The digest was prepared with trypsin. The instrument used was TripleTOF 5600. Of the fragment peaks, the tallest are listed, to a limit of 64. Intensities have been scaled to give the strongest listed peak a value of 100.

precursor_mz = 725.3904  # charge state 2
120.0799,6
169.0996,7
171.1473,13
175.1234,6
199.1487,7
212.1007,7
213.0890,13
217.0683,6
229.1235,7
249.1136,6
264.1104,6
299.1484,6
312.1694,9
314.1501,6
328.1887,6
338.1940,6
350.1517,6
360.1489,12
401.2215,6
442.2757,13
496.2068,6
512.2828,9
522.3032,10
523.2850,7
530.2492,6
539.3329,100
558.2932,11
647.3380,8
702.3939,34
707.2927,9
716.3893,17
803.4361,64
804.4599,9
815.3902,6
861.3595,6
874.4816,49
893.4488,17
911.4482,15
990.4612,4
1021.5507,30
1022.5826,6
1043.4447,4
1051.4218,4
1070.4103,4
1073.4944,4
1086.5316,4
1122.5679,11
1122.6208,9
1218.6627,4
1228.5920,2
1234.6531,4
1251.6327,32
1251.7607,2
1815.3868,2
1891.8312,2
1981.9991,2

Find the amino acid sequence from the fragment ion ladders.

Given a precursor m/z of 725.3904 and a charge of 2+, the neutral mass equals 1448.766 Da.

y ions read from the C-terminal end; the starting point is water plus a proton (19.018):
y ion 442.2757: +423.2579 = an open gap
y ion 539.3329: +97.0572 = P
y ion 702.3939: +163.0610 = Y
y ion 803.4361: +101.0422 = T
y ion 874.4816: +71.0455 = A
y ion 1021.5507: +147.0691 = F
y ion 1251.6327: +230.0820 = a gap that may be E + T (this step gives no order)
MH+ exceeds the last y ion by 198.14, corresponding to possibly V + V

Reading the b ions from the N-terminus, with a proton (1.007) as the start:
b ion 328.1887: +327.1814 = an open gap
b ion 647.3380: +319.1493 = a gap that may be R + Y (this step gives no order)
b ion 911.4482: +264.1102 = a gap that may be T + Y (this step gives no order)

Between the cleavages of b 328.1887 and y 1251.6327, by the precursor mass: 129.04 = E
Between the cleavages of b 328.1887 and y 1021.5507, by the precursor mass: 101.04 = T

These steps get as far as [gap 198.14]ETFATYP[gap 423.2579], leaving the gaps open.

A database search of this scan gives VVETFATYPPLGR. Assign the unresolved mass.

Gap 198.14 -> VV (198.137)
Gap 423.2579 -> PLGR (423.259)
Calculated mass 1448.766 Da; observed 1448.766 Da.

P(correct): 0.99
Fragment ions:
120.0799 → F immonium
171.1473 → a2
328.1887 → b3
442.2757 → y4
522.3032 → y5-NH3
539.3329 → y5
558.2932 → b5-H2O
647.3380 → b6
702.3939 → y6
716.3893 → parent-H2O^2
803.4361 → y7
874.4816 → y8
893.4488 → b8-H2O
911.4482 → b8
1021.5507 → y9
1218.6627 → b11
1251.6327 → y11